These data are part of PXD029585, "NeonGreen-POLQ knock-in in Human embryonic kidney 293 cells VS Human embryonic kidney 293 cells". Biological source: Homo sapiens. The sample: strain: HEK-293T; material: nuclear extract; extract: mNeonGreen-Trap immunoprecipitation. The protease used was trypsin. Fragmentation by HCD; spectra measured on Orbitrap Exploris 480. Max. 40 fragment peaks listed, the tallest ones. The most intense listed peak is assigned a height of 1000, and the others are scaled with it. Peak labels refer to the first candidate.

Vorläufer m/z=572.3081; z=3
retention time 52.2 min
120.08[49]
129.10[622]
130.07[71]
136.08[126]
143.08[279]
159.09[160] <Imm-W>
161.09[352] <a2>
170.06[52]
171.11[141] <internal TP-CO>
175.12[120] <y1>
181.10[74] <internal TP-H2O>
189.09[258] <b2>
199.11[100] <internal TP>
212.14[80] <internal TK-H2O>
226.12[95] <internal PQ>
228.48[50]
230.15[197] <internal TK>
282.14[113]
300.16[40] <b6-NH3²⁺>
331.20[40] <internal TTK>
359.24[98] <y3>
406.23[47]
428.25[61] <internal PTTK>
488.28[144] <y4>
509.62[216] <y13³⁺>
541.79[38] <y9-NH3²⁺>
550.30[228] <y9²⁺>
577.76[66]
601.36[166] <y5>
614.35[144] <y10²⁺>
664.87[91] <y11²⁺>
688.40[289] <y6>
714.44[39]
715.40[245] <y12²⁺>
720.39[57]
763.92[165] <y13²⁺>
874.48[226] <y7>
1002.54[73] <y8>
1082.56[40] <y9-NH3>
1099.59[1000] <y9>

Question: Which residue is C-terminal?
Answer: R (arginine).

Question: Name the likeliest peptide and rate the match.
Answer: STPTTKPQWSLELAR
Certainty: 99%
Other contenders: none in contention